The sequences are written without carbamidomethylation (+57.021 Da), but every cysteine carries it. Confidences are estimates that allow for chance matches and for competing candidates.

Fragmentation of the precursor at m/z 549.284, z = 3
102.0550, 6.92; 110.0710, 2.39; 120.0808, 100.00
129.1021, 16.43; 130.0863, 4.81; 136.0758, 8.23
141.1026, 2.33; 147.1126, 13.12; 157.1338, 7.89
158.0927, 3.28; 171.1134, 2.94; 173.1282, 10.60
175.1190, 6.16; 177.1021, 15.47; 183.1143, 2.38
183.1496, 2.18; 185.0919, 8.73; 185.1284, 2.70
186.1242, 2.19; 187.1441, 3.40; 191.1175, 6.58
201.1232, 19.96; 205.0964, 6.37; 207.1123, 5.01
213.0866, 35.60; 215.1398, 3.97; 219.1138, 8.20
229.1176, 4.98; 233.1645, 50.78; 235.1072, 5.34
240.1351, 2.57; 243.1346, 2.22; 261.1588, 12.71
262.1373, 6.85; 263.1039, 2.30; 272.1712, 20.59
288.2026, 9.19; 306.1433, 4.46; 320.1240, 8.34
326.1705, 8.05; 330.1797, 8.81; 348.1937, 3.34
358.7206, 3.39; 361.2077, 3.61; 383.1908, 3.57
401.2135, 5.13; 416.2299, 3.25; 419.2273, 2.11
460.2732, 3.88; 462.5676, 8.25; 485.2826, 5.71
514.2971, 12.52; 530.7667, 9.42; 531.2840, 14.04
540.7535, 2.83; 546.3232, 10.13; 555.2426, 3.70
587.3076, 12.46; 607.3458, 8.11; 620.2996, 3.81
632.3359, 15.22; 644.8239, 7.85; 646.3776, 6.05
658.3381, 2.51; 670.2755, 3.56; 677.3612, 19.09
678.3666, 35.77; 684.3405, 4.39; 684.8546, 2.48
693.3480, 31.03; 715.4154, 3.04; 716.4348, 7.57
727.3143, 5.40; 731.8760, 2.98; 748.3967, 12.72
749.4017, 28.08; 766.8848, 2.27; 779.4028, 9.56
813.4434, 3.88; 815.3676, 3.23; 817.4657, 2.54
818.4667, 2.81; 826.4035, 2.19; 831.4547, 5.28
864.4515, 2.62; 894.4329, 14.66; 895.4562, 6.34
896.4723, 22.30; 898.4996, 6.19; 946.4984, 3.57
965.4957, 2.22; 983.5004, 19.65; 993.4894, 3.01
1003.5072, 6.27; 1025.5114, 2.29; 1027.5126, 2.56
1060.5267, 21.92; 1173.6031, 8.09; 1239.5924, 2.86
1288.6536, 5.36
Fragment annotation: y1+ +K at 147.1126 | y2+ +D at 262.1373 | y3+ +V at 361.2077 | y5+ +GK at 546.3232 | y7+ +GL at 716.4348 | y7++ at 358.7206 | y8+ +D at 831.4547 | y8++ at 416.2299 | y9+ +D at 946.4984 | y10+ +G at 1003.5072 | y11+ +G at 1060.5267 | y11++ at 530.7667 | y12+ +I at 1173.6031 | y12++ at 587.3076 | y13+ +D at 1288.6536 | y13++ at 644.8239 | y14++ +P at 693.3480 | y14+++ at 462.5676 | y15++ +F at 766.8848 | b2+ +LF at 261.1588 | y1-H2O+ at 129.1021 | y1-NH3+ at 130.0863 | y8-H2O+ at 813.4434 | b14-NH3++ at 684.3405 | a2+ at 233.1645 | internal PDI at 326.1705 | internal PDIG at 383.1908 | internal PDIGGD at 555.2426 | Imm-F at 120.0808
Proposed peptide: LFPDIGGDDGLGKVDK (99%)
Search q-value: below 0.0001
Further peaks fit a co-eluting peptide: LSFAYIEPR/2 at m/z 548.30, with y1+ at 175.1190 | b2+ at 201.1232 | y2+ at 272.1712 | b3+ at 348.1937 | y3+ at 401.2135 | b4+ at 419.2273 | y4+ at 514.2971 | y5+ at 677.3612 | y6+ at 748.3967

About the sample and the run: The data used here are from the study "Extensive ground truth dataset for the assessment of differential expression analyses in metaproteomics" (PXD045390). Protein cleavage by trypsin. MS/MS on Orbitrap Exploris 480, fragmentation by HCD.